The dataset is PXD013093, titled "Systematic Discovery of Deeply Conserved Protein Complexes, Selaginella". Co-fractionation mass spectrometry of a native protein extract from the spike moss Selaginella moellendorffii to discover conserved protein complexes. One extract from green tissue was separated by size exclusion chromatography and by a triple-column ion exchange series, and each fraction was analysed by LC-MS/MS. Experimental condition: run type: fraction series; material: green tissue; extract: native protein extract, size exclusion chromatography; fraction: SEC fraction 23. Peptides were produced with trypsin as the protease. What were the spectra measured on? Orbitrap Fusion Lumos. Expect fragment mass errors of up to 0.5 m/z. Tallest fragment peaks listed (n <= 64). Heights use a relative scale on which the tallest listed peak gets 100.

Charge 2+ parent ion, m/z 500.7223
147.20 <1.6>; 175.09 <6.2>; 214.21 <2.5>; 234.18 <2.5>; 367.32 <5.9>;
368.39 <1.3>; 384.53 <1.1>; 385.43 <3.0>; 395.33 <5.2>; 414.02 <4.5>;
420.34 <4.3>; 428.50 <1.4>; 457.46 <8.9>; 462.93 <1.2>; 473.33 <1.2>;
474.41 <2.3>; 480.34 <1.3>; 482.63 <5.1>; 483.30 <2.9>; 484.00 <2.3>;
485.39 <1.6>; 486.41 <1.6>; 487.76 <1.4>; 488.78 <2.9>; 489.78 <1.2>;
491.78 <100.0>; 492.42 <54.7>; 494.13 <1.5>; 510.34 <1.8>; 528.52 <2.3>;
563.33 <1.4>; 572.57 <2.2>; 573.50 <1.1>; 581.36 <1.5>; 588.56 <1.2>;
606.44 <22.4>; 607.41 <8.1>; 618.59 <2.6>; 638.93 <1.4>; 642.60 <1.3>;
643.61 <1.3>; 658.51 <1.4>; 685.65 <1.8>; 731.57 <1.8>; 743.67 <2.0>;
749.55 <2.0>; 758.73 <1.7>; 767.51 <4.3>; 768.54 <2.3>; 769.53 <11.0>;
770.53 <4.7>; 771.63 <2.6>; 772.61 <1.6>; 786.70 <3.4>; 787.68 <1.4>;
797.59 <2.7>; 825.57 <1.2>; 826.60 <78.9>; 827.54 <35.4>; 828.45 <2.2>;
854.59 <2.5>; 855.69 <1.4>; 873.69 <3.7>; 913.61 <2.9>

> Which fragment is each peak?
y(2) 234.18
y(3) 420.34
y(5) 606.44
y(6) 769.53
y(6)^2 385.43
y(7) 826.60
y(7)^2 414.02
y(8) 913.61
y(8)^2 457.46
b(2) 175.09
b(4) 395.33
b(7) 767.51
b(8) 854.59
y(4)-NH3 474.41
b(3)-H2O 214.21
a(4) 367.32
precursor-H2O^2 491.78
y(5)+i 607.41
b(7)+i 768.54
y(6)+i 770.53
y(7)+i 827.54
b(8)+i 855.69

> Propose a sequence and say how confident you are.
SSGYDAWSK (0.99)

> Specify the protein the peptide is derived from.
Carboxypeptidase Taq (SELMODRAFT_92823, D8RFG3), residues 115 to 123 (shared; other genes: 2).